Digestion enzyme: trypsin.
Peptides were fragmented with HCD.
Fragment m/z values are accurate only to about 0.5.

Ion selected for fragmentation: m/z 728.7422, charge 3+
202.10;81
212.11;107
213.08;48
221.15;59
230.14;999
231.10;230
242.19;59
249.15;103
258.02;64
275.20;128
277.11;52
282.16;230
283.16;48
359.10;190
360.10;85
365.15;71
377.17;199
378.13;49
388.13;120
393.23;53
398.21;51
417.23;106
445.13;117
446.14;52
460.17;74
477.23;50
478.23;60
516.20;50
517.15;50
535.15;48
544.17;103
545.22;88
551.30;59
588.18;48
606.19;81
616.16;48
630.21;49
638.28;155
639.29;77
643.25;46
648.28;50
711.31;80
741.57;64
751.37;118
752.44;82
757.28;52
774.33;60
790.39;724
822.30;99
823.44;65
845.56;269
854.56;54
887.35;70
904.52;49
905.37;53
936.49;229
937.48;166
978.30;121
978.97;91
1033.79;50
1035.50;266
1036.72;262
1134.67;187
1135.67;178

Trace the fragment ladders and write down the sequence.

Converting the precursor at m/z 728.7422 (3+) to neutral mass gives 2183.205 Da.

Beginning at water plus a proton (19.018), read the y ions from the C-terminus:
y2 275.20: +256.18 = tentatively K/Q + K/Q
y3 388.13: +112.93 = L/I
y4 551.30: +163.17 = Y
y5 638.28: +86.98 = S
y6 751.37: +113.09 = L/I
y7 822.30: +70.93 = A
y8 936.49: +114.19 = N
y9 1035.50: +99.01 = V
y10 1134.67: +99.17 = V
MH+ minus the last y ion: 1049.54 = residues not identified by this step

b ladder from the N-terminus, baseline proton = 1.007:
b2 230.14: +229.13 = possibly D + N, or K/Q + T (order not shown)
b3 377.17: +147.03 = F
b4 478.23: +101.06 = T
b5 606.19: +127.96 = K/Q
b7 774.33: +168.14 = possibly A + P (order not shown)
b8 887.35: +113.02 = L/I

Between the cleavages of b 887.35 and y 1134.67, by the precursor mass: 163.20 = Y

Combined: (229.13 Da)FT(K/Q)(168.14 Da)LYVVNALSYL(256.18 Da). These steps give only the mass of each gap. Any L could be I.

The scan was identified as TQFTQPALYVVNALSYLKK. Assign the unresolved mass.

229.13: TQ, 229.106 by calculation
168.14: PA, 168.090 by calculation
256.18: KK, 256.190 by calculation
Total: 2183.199 Da calculated, 2183.205 Da from the precursor.

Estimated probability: 99%
Interpreted peaks: 230.14 -> b2; 790.39 -> y14^2; 1035.50 -> y9; 936.49 -> y8; 377.17 -> b3; 359.10 -> b3-18; 1134.67 -> y10; 937.48 -> y8 iso1; 638.28 -> y5; 275.20 -> y2; 978.30 -> y17^2; 388.13 -> y3; 751.37 -> y6; 212.11 -> b2-18; 822.30 -> y7; 202.10 -> a2; 606.19 -> b5; 639.29 -> y5 iso1; 460.17 -> b4-18; 887.35 -> b8; 823.44 -> y7 iso1; 258.02 -> y2-17; 741.57 -> y13^2; 478.23 -> b4; 774.33 -> b7; 551.30 -> y4; 757.28 -> b7-17; 904.52 -> y16^2; 378.13 -> b3 iso1; 588.18 -> b5-18